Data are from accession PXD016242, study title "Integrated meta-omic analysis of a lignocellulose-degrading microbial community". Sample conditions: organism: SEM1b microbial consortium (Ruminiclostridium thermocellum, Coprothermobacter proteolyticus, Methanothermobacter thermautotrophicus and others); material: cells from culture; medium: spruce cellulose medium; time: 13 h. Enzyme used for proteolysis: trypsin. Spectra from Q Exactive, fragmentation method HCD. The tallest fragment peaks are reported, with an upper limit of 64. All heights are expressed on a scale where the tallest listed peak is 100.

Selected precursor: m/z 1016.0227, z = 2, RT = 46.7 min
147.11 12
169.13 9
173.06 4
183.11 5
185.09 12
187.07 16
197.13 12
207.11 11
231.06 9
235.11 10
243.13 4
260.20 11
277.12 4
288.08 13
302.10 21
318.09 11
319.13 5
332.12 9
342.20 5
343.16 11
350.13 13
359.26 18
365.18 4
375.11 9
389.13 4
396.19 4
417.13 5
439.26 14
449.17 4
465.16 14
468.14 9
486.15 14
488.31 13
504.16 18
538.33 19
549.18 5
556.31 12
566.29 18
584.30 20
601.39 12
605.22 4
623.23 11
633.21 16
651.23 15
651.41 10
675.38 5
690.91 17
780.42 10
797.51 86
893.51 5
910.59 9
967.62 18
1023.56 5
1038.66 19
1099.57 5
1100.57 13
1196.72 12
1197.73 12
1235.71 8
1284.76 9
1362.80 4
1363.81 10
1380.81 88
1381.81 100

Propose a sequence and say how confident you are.
FSDDGEPSGTAGLPVLEVIK
Match probability: 0.99
Lower-ranked matches: none found

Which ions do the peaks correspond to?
{"147.11": "y1", "169.13": "PV-CO internal", "173.06": "DG internal", "185.09": "PS internal", "187.07": "GE internal", "197.13": "PV internal", "207.11": "a2", "231.06": "DD internal", "235.11": "b2", "243.13": "LE internal", "260.20": "y2", "288.08": "DDG internal", "302.10": "DGE internal", "318.09": "SDD internal", "332.12": "b3-H2O", "342.20": "VLE internal", "343.16": "PSGT internal", "350.13": "b3", "359.26": "y3", "375.11": "SDDG internal", "417.13": "DDGE internal", "439.26": "PVLE internal", "465.16": "b4", "488.31": "y4", "538.33": "PVLEV internal", "601.39": "y5", "623.23": "a6", "633.21": "b6-H2O", "651.23": "b6", "651.41": "PVLEVI internal", "690.91": "y14++", "797.51": "y7", "910.59": "y8", "967.62": "y9", "1038.66": "y10", "1196.72": "y12", "1197.73": "y12 M+1", "1362.80": "y14-H2O", "1380.81": "y14", "1381.81": "y14 M+1"}

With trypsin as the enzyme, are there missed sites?
No site was missed.

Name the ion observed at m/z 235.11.
The ion observed at m/z 235.11 is b2. It represents the first 2 residues (FS), charge 1+.

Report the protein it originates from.
Uncharacterized protein family UPF0029, Impact, N-terminal protein (Cthe_2078, A3DH56, Acetivibrio thermocellus), residues 69 to 88.

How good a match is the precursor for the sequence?
The calculated m/z equals 1016.0177; accordingly, the error equals +4.9 ppm.